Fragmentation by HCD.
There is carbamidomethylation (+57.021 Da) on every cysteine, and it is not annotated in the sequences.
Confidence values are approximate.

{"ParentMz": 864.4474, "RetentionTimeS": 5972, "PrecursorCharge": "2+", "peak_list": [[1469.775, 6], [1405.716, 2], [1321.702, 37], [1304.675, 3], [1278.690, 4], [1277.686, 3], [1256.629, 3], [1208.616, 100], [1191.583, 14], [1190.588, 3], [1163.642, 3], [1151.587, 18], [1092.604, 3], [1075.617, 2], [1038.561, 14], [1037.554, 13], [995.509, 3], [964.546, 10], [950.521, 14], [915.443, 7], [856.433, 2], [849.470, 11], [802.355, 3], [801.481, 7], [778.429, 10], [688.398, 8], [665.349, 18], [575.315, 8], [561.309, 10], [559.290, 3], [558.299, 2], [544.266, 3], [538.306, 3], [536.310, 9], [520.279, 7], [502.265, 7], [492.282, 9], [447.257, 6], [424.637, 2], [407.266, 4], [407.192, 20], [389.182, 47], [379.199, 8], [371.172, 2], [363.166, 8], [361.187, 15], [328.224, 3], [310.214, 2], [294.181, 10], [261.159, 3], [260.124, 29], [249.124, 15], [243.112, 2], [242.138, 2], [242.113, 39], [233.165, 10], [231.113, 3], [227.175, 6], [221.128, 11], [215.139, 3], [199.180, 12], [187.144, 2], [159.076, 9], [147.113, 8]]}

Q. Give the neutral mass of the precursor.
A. 1726.880 Da, which is the difference m/z − 1.00728 multiplied by 2.

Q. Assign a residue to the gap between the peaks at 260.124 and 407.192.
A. Gap 147.068: phenylalanine (F), residue mass 147.068.

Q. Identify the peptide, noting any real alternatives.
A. SATFIGNSTAIQ[Deamidated]ELFK (very strong, 99%)

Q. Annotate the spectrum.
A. 147.113 is y1, 159.076 is b2, 221.128 is internal-TF-CO, 231.113 is internal-TF-H2O, 233.165 is internal-FI-CO, 242.113 is b3-H2O, 249.124 is internal-TF, 260.124 is b3, 261.159 is internal-FI, 294.181 is y2, 379.199 is a4, 389.182 is b4-H2O, 407.192 is b4, 407.266 is y3, 492.282 is a5, 502.265 is b5-H2O, 520.279 is b5, 536.310 is y4, 559.290 is b6-H2O, 665.349 is y5, 778.429 is y6, 849.470 is y7, 950.521 is y8, 1037.554 is y9, 1038.561 is y9 13C, 1151.587 is y10, 1191.583 is y11-NH3, 1208.616 is y11, 1304.675 is y12-NH3, 1321.702 is y12

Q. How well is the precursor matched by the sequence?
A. That is an error of +1.4 ppm, since the calculated m/z is 864.4462.

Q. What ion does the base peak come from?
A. m/z 1208.616 is identified as y11, representing the last 11 residues (GNSTAIQELFK), charge 1+.

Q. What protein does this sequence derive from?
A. Tubulin beta-4B chain (TUBB4B, P68371), residues 364 to 379 (not unique: other genes encoding it, 2).

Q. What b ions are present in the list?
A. b2, b3, b4 and b5.